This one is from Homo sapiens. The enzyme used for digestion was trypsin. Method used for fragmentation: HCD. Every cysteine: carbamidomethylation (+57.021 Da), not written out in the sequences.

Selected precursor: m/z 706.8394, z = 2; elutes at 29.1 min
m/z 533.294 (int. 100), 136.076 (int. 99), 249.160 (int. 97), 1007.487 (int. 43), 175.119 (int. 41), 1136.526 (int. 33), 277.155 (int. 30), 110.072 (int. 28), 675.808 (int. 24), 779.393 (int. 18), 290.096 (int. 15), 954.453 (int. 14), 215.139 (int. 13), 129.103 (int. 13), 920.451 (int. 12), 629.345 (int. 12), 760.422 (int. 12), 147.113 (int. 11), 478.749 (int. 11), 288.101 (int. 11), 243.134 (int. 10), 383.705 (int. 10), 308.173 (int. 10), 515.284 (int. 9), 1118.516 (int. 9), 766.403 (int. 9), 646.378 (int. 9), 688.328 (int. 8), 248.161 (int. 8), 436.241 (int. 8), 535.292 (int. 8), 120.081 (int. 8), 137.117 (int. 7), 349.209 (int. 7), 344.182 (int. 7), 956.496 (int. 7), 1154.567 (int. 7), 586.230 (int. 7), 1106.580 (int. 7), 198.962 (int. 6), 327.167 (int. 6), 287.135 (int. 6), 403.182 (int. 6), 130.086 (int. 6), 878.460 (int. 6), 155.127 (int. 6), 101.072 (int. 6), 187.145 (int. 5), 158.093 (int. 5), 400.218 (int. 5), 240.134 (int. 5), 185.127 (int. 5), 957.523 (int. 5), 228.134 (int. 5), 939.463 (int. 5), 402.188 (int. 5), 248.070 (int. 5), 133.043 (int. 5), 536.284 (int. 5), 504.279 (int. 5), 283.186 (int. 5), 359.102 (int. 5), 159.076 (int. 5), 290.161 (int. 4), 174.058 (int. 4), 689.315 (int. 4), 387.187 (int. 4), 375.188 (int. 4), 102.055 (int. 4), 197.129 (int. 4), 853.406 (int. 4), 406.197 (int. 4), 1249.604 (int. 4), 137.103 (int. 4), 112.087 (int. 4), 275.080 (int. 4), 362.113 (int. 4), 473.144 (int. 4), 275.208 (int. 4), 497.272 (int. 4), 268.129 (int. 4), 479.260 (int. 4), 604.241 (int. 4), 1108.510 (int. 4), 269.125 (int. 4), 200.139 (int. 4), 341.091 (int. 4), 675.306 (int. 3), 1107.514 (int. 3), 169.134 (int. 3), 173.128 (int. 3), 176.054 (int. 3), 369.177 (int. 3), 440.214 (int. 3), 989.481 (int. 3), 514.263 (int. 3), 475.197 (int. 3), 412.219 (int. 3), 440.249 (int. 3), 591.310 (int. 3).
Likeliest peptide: YLESCNLPSTTK (99%)
Modified residues: only the fixed ones; Molecular formula: C60H97N15O22S; Calculated mass: 1411.6653 Da; Precursor mass error: -0.8 ppm; Protein: Period circadian protein homolog 1 (PER1, O15534); Residues: 637-648; Protein's organism: Homo sapiens
Peak labels:
102.055 → immonium E
129.103 → y_1-H2O
130.086 → y_1-NH3
133.043 → immonium C(cam)
136.076 → immonium Y
147.113 → y_1
200.139 → internal-NL-CO
215.139 → internal-LE-CO
228.134 → internal-NL
243.134 → internal-LE
248.070 → internal-SC
248.161 → y_2
249.160 → a_2
275.080 → internal-CN
277.155 → b_2
349.209 → y_3
362.113 → internal-SCN
387.187 → internal-PSTT
406.197 → b_3
412.219 → internal-NLPS
436.241 → y_4
475.197 → internal-SCNL
515.284 → y_5-H2O
533.294 → y_5
629.345 → y_6-NH3
646.378 → y_6
760.422 → y_7
920.451 → y_8
989.481 → y_9-H2O
1007.487 → y_9
1118.516 → y_10-H2O
1136.526 → y_10
1249.604 → y_11